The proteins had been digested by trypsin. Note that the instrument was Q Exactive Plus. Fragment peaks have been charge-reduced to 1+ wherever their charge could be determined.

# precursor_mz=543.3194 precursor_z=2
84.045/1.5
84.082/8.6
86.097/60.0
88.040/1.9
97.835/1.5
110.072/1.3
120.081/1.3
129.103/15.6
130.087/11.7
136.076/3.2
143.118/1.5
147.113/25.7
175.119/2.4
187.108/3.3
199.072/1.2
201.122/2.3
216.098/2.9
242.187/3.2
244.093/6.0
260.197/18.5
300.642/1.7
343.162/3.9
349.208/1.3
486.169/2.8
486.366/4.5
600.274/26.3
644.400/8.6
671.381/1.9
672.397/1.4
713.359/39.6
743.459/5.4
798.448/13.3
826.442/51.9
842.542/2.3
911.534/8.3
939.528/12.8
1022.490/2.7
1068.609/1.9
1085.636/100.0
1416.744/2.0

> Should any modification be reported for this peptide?
No, none.

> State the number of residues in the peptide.
9 residues in total.

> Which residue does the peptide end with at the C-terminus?
Lysine (K)

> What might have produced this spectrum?
RDNVDLIIK (secure)

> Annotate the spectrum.
147.113: y1
260.197: y2
486.366: y4
600.274: b5
300.642: b5 2+
713.359: b6
826.442: b7
939.528: b8
129.103: y1-H2O
130.087: y1-NH3
242.187: y2-H2O
798.448: a7
911.534: a8
1085.636: precursor
84.082: Imm-K-NH3
86.097: Imm-L/I
88.040: Imm-D

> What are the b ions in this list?
b5, b6, b7 and b8.